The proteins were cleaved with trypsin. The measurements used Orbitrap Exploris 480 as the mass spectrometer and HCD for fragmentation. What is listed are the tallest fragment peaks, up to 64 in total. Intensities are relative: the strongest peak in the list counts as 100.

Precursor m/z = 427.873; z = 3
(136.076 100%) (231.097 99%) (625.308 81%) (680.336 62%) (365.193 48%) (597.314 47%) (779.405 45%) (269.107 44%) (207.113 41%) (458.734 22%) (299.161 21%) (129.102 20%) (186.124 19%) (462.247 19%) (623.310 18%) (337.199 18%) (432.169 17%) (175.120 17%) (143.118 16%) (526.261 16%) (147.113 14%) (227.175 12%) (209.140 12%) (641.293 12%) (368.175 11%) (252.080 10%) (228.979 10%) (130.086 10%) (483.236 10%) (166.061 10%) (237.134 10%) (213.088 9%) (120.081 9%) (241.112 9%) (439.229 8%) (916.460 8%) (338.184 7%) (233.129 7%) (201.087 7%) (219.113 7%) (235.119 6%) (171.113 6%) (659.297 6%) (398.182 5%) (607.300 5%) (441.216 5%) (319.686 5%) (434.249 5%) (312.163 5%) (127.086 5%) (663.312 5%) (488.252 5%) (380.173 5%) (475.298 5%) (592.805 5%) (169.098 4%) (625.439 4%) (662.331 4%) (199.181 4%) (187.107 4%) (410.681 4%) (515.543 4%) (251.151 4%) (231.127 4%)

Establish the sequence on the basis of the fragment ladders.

The uncharged mass of the precursor at m/z 427.873 (3+) is 1280.597 Da.

y ions, from the C-terminus, starting at water plus a proton (19.018):
y1 175.120: +156.102 = R
y2 338.184: +163.064 = Y
y3 439.229: +101.045 = T
y4 526.261: +87.032 = S
y5 623.310: +97.049 = P
y6 680.336: +57.026 = G
y7 779.405: +99.069 = V
y8 916.460: +137.055 = H
From the last y ion up to MH+: 365.14 = a stretch of undetermined residues

These steps get as far as [gap 365.14]HVGPSTYR, leaving the gaps open.

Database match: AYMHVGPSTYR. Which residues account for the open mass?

The gap of 365.14 is AYM, calculated 365.141.
Whole peptide: calculated 1280.597 Da, measured 1280.597.

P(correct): 0.99
Annotated peaks: 136.076 [immonium Y] | 680.336 [y6] | 779.405 [y7] | 207.113 [a2] | 458.734 [y8++] | 623.310 [y5] | 432.169 [int. YMH] | 175.120 [y1] | 526.261 [y4] | 641.293 [b6-H2O] | 368.175 [int. MHV] | 439.229 [y3] | 916.460 [y8] | 338.184 [y2] | 659.297 [b6] | 312.163 [y5++] | 663.312 [y6-NH3] | 662.331 [y6-H2O]